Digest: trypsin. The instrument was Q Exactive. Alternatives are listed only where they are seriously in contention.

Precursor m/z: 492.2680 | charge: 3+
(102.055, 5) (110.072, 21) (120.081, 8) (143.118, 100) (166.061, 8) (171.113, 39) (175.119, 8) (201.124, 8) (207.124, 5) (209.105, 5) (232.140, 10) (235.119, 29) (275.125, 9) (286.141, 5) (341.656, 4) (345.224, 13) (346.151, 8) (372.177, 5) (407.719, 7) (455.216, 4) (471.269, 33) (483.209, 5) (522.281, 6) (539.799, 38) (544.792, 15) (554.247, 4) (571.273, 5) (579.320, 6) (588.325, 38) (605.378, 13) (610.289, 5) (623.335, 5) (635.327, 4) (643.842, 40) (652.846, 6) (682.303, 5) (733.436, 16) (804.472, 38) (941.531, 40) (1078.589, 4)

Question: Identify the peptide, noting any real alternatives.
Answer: AVEPHHAQIFIGR
Estimated confidence: 0.99
Other contenders: n/a

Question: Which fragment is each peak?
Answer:
immonium E 102.055
immonium H 110.072
immonium F 120.081
a2 143.118
b2 171.113
y1 175.119
internal PH-CO 207.124
internal HA 209.105
y2 232.140
internal PH 235.119
internal HH 275.125
y3 345.224
internal PHH 372.177
y8 2+ 471.269
y9 2+ 539.799
internal PHHAQ 571.273
y10 2+ 588.325
y5 605.378
y11-H2O 2+ 643.842
y11 2+ 652.846
y6 733.436
y7 804.472
y8 941.531
y9 1078.589

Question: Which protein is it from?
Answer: Glutamate synthase large subunit (gltB, A0ABX6ELV5, Methylocystis rosea), residues 160 to 172.